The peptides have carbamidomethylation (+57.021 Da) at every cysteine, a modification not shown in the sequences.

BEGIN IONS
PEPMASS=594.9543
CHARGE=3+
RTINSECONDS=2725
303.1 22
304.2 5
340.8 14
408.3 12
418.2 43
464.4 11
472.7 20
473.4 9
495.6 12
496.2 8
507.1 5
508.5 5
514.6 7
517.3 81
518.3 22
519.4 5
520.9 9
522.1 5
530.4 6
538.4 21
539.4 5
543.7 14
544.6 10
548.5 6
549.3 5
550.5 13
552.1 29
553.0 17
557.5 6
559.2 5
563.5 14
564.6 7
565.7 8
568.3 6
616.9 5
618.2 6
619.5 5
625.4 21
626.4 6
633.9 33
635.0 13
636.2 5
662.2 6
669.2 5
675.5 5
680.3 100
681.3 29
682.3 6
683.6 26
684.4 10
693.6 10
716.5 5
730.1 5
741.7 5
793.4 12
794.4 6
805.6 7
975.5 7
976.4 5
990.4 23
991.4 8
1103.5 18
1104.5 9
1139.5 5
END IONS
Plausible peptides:
1. KFMNNPT[Formyl]EIYVDQR [fair]
2. [Formyl]-KFMNNPTEIYVDQR [speculative]
3. K[Formyl]FMNNPTEIYVDQR [speculative]
From protein: RNA helicase (TCDM_04204, V5B1V6); Position in protein: 237-250; Organism: Trypanosoma cruzi
Peak annotations (first sequence): {"680.3": "y5", "517.3": "y4", "418.2": "y3", "633.9": "b10^2+", "681.3": "y5 iso1", "552.1": "b9^2+", "683.6": "b11^2+", "990.4": "b8", "303.1": "y2", "518.3": "y4 iso1", "1103.5": "b9", "340.8": "y5^2+", "543.7": "b9-NH3^2+ or b9-H2O^2+", "793.4": "y6", "495.6": "b8^2+", "1104.5": "b9 iso1", "991.4": "b8 iso1", "794.4": "y6 iso1", "618.2": "b5-NH3"}

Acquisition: Organism: Trypanosoma cruzi Dm28c. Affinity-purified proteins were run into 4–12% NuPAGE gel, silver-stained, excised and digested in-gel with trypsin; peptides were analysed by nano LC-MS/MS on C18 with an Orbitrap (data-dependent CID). Experimental condition: strain: Dm28c; treatment: pull-down bait TcSub2. Digestion: trypsin. Analysis was carried out on LTQ Orbitrap XL ETD. Low-resolution MS/MS; allow 0.5 m/z on fragment masses.